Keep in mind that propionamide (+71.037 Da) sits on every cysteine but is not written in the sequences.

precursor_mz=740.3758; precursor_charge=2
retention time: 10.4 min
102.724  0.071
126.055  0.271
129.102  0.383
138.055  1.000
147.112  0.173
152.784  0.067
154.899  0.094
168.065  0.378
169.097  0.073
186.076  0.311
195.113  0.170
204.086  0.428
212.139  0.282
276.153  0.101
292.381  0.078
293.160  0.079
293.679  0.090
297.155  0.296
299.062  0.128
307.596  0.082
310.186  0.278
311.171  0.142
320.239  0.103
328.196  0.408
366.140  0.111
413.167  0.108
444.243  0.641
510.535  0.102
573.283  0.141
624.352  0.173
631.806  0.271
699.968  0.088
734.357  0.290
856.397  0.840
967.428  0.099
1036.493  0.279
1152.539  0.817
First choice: KAQPAQPADEPAEK (90%)
Modifications: none
Chemical formula: C63H102N18O23
Monoisotopic mass: 1478.7365 Da
Precursor error: +0.4 ppm
Explained intensity: 55%
Bonds covered: 6 of 13
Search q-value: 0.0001
Protein: Proteasome subunit alpha type-1 (PSMA1, P25786)
Residues the ladder does not order: K1-Q3, P4-Q6, P7-D9, P11-A12
Explained peaks: y1-H2O 129.102, y1 147.112, int. PA 169.097, y2 276.153, int. AQP 297.155, b3-H2O 310.186, b3-NH3 311.171, b3 328.196, int. PADE 413.167, y4 444.243, y5 573.283, b6 624.352, y12-H2O^2 631.806, y8 856.397, y9-NH3 967.428, b10 1036.493, y11 1152.539

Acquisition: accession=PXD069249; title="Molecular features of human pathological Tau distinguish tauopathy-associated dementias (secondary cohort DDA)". The sample was taken from Homo sapiens. Recorded for this sample: material: brain tissue, Brodmann area 39; extract: sarkosyl-insoluble fraction; clinical group: corticobasal degeneration. Proteins were cut into peptides with trypsin. These are HCD spectra acquired on Q Exactive HF.